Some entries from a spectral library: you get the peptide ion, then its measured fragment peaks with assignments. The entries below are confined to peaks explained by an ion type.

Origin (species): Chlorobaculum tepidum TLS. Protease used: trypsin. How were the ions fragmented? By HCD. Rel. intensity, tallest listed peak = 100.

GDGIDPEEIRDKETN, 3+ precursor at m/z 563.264
185.092, 13.6 = internal DP-CO
199.108, 13.7 = internal PE-CO
212.067, 4.9 = b3-H2O
213.087, 8.9 = internal DP
217.082, 9.9 = y2-NH3
227.102, 12.8 = internal PE
230.077, 21.0 = b3
231.097, 5.0 = internal ET
234.108, 27.9 = y2
286.139, 9.5 = internal DGI
342.130, 7.8 = internal DPE
356.145, 16.3 = internal PEE
471.171, 12.4 = internal DPEE
606.270, 6.1 = y5
606.797, 14.5 = y10-H2O(2+)
607.290, 40.8 = y10-NH3(2+)
615.802, 100.0 = y10(2+)
664.313, 7.8 = y11-H2O(2+)
664.804, 14.1 = y11-NH3(2+)
673.315, 63.5 = y11(2+)
740.358, 12.0 = internal PEEIRD
758.368, 9.5 = y13(2+)
762.373, 13.8 = y6
858.430, 8.0 = y7-NH3
875.453, 17.5 = y7
986.492, 7.1 = y8-H2O
987.474, 12.1 = y8-NH3
1004.500, 18.8 = y8
1115.531, 7.1 = y9-H2O
1116.521, 16.7 = y9-NH3
1133.541, 15.8 = y9
1230.594, 11.1 = y10
Reliability: 99%

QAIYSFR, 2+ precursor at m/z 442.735
182.092, 45.2 = b2-H2O
183.077, 7.7 = b2-NH3
185.128, 6.1 = internal AI
200.103, 6.8 = b2
295.177, 10.3 = b3-H2O
296.160, 8.7 = b3-NH3
305.161, 15.5 = y2-NH3
322.187, 13.4 = y2
378.706, 25.9 = y6(2+)
392.193, 10.6 = y3-NH3
409.219, 55.3 = y3
433.730, 33.8 = p-H2O(2+)
554.274, 8.7 = y4-H2O
555.255, 12.4 = y4-NH3
572.283, 100.0 = y4
685.366, 68.3 = y5
756.403, 21.1 = y6
Reliability: 99%

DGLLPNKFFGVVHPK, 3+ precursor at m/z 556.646
244.165, 72.0 = y2
258.144, 29.7 = a3
286.139, 100.0 = b3
324.228, 30.6 = internal LLP
340.197, 29.1 = internal PNK
499.299, 76.6 = y13(3+)
635.360, 79.3 = y11(2+)
636.381, 63.8 = y6
783.452, 64.2 = y7
930.519, 67.4 = y8
1058.618, 25.0 = y9
Reliability: 99%